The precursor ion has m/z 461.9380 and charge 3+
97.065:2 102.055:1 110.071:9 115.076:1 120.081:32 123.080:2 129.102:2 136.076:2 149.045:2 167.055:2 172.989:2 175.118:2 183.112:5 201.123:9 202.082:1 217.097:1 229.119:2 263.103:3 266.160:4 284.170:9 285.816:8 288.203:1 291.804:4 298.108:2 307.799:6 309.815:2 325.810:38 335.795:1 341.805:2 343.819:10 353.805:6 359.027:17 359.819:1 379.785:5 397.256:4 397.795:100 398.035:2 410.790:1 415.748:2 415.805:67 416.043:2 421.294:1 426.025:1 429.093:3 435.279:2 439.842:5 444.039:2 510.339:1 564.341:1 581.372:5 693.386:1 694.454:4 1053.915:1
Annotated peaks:
284.170	y2 +HK
397.256	y3 +I
510.339	y4 +L
581.372	y5 +A
694.454	y6 +L
263.103	b2 +FD
129.102	y1-18
266.160	y2-18
564.341	y5-17
110.071	Imm-H
120.081	Imm-F
ID: FDINSLLALIHK
Certainty: very strong, 99%
Next best: none
Monoisotopic mass: 1382.7922 Da
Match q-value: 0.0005
Order not fixed by the main ion series: F1-D2, I3-L6, H11-K12

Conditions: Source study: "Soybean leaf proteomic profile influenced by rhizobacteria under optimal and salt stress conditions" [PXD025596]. Taxon: Glycine max. Sample details: material: leaf; setting: growth chamber, vermiculite; time: 28 days after planting. Digested with trypsin. Acquired on Q Exactive HF.